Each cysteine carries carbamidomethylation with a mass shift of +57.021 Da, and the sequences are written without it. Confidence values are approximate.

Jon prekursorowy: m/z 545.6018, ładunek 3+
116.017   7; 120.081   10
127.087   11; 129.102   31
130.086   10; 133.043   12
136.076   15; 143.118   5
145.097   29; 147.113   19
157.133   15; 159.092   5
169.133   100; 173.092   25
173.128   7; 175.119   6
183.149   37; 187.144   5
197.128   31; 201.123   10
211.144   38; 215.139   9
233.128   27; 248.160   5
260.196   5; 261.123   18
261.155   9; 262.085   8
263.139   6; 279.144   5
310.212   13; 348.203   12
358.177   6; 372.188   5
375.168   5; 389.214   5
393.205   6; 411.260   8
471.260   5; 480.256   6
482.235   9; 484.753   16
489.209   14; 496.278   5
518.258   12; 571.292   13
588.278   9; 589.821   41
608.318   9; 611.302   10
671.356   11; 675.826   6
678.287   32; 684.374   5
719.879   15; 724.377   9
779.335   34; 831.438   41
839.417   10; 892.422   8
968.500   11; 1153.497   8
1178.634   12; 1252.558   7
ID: ATPLVTCLTCEQNK, high
Error: +2.0 ppm
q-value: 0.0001
From protein: VSP (GL50803_0041472, A8BBQ0)
Residues the ladder does not order: A1-T2, P3-L4, T6-C7
Labelled peaks: {"y6+": 779.34, "y5+": 678.29, "y1-H2O+": 129.10, "a2+": 145.10, "b2+": 173.09, "y1+": 147.11, "int PLVTC": 571.29, "int PLV": 310.21, "immonium C(cam)": 133.04, "y4+": 518.26, "y1-NH3+": 130.09, "y2+": 261.16, "int TPLV": 411.26, "y9+": 1153.50, "y7+": 892.42, "y10+": 1252.56, "int TCL": 375.17, "int PLVTCL": 684.37, "y3+": 389.21, "y3-NH3+": 372.19}

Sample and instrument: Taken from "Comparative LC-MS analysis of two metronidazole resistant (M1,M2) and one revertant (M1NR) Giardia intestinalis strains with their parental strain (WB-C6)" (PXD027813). The analysed material came from Giardia lamblia ATCC 50803. Sample conditions: material: trophozoite cells; medium: TYI-S-33; strain: WB-C6; genotype: parental, metronidazole sensitive. Proteins were cut into peptides with trypsin. The instrument in this experiment was Q Exactive Plus; ions were fragmented by HCD.